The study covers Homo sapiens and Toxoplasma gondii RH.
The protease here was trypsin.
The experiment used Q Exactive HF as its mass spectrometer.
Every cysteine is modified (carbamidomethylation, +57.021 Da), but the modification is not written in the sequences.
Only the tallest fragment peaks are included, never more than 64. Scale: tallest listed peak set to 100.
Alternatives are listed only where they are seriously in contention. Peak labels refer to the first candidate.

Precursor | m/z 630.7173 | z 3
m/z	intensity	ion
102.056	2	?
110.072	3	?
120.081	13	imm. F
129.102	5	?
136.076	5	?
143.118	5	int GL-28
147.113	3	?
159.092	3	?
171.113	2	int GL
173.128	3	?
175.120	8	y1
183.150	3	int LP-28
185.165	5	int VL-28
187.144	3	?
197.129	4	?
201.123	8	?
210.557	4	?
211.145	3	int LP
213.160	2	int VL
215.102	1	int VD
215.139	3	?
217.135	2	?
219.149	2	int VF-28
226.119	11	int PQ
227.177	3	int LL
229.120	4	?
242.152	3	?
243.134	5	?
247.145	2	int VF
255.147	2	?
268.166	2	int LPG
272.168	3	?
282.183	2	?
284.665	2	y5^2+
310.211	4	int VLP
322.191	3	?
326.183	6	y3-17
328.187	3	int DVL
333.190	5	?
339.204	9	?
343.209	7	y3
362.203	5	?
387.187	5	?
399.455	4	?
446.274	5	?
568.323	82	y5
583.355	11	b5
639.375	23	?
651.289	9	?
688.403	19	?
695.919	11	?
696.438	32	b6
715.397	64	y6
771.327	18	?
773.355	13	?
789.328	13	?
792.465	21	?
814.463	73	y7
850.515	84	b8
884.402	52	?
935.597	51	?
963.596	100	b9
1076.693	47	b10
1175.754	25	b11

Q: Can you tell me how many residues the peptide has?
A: A total of 17 residues.

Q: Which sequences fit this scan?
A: IRVDVLPGLLVFPQPAR (98%)